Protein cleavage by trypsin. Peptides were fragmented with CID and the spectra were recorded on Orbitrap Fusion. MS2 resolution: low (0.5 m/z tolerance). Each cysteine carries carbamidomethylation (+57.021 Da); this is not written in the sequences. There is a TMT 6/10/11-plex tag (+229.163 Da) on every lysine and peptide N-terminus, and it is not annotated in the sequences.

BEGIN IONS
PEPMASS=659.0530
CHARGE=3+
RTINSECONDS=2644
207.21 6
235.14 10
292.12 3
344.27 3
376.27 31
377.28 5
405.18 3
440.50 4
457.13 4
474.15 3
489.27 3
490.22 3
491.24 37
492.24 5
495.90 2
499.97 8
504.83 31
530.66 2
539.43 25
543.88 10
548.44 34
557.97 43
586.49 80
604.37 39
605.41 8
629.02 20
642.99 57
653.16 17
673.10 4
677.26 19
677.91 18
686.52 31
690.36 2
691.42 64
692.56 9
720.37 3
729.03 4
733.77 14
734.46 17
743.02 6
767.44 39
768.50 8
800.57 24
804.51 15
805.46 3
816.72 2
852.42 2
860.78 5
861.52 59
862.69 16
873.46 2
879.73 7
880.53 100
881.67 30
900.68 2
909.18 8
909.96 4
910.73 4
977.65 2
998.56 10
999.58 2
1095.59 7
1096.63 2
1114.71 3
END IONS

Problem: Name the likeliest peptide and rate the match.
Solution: NLFYLPHGLSIDK
Confidence: 99%
Alternative assignments: n/a

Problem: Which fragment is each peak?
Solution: 376.27 (y1), 491.24 (y2), 691.42 (y4), 804.51 (y5), 861.52 (y6), 998.56 (y7), 499.97 (y7 2+), 1095.59 (y8), 548.44 (y8 2+), 816.72 (y12 2+), 344.27 (b1), 767.44 (b4), 880.53 (b5), 977.65 (b6), 489.27 (b6 2+), 1114.71 (b7), 557.97 (b7 2+), 586.49 (b8 2+), 642.99 (b9 2+), 743.02 (b11 2+), 800.57 (b12 2+), 539.43 (y8-H2O 2+), 604.37 (y3 or b3), 677.26 (b10-H2O 2+ or y10-H2O 2+), 686.52 (y10 2+ or b10 2+), 653.16 (p-H2O 3+), 377.28 (y1 isotope), 492.24 (y2 isotope), 692.56 (y4 isotope), 768.50 (b4 isotope), 805.46 (y5 isotope), 862.69 (y6 isotope), 881.67 (b5 isotope), 999.58 (y7 isotope)

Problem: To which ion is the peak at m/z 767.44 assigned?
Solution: Assignment for m/z 767.44: b4, i.e. the first 4 residues (NLFY), charge 1+.

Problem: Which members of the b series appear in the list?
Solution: b1, b4, b5, b6, b7, b8, b9, b11 and b12.

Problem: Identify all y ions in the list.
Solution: y1, y2, y4, y5, y6, y7, y8 and y12.